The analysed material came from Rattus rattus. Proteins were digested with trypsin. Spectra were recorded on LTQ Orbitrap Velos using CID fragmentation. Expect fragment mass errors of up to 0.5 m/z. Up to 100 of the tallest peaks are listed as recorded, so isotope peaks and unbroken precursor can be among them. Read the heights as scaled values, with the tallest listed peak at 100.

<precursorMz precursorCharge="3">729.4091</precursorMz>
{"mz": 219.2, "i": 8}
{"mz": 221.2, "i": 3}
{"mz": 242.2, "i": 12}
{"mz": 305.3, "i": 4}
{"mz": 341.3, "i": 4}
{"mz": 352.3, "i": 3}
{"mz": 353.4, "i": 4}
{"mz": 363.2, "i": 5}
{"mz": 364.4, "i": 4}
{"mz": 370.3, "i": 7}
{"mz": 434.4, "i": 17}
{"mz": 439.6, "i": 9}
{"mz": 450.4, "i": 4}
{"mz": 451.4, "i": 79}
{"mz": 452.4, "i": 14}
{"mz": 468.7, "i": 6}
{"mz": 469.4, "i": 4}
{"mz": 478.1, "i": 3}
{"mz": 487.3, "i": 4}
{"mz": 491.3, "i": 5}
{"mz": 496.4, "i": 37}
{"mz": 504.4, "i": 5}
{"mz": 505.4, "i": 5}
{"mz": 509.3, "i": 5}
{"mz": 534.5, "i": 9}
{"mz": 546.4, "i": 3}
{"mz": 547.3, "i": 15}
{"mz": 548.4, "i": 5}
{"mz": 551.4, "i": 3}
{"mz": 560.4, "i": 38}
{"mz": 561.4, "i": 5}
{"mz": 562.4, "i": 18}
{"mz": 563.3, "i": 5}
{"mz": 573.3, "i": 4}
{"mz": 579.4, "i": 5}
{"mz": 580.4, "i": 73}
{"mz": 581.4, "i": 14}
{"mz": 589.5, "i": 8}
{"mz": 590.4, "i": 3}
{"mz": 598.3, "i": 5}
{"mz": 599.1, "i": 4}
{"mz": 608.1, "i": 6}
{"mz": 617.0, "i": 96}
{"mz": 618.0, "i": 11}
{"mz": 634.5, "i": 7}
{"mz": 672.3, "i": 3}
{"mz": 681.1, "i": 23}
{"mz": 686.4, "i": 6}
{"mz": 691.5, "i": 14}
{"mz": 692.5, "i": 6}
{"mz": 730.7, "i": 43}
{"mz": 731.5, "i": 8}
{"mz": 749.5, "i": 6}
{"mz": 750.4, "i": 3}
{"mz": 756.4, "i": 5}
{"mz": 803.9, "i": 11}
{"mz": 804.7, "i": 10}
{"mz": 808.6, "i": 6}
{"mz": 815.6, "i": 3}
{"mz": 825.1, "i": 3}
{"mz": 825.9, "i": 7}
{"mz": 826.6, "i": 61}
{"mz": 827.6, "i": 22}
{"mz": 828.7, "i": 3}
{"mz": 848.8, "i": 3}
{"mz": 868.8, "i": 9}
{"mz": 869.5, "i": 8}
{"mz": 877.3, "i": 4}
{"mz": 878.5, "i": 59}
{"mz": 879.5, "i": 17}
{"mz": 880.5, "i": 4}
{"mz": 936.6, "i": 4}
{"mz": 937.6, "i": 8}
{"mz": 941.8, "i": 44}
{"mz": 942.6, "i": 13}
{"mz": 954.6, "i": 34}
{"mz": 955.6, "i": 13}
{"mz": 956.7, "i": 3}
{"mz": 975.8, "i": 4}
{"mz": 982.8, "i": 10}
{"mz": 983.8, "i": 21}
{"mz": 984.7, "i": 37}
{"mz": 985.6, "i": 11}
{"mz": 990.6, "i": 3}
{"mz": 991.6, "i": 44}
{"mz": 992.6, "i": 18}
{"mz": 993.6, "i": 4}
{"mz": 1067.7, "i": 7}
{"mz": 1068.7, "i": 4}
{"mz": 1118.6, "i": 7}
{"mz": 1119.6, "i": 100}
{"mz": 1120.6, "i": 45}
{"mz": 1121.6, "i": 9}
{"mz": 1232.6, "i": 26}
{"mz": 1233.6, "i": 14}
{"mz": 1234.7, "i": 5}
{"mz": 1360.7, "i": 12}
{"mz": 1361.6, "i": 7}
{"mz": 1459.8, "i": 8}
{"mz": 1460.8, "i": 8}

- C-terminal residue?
  K, that is, lysine.

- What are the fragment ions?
  434.4 is b1, 451.4 is y1, 452.4 is y1 isotope, 496.4 is b6++, 534.5 is y6++, 547.3 is b2, 548.4 is b2 isotope, 560.4 is b7++, 562.4 is y2-H2O, 563.3 is y2-H2O isotope, 580.4 is y2, 581.4 is y2 isotope, 598.3 is y7++, 617.0 is b8++, 634.5 is b3, 681.1 is b9++, 749.5 is b4, 750.4 is b4 isotope, 803.9 is b11++, 808.6 is y4-H2O, 826.6 is y4, 827.6 is y4 isotope, 868.8 is b12++ or y12-NH3++, 878.5 is b5, 879.5 is b5 isotope, 936.6 is y5-H2O, 937.6 is y5-NH3, 954.6 is y5, 955.6 is y5 isotope, 991.6 is b6, 992.6 is b6 isotope, 1067.7 is y6, 1068.7 is y6 isotope, 1119.6 is b7, 1120.6 is b7 isotope, 1232.6 is b8, 1233.6 is b8 isotope, 1360.7 is b9, 1361.6 is b9 isotope

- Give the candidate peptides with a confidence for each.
  - [+304.2054]-ELSDEIQIQVFEK[+304.2054] [high, 99%]

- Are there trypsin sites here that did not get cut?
  No missed sites.

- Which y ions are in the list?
  y1, y2, y4, y5, y6 and y7.

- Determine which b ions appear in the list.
  b1, b2, b3, b4, b5, b6, b7, b8, b9 and b11.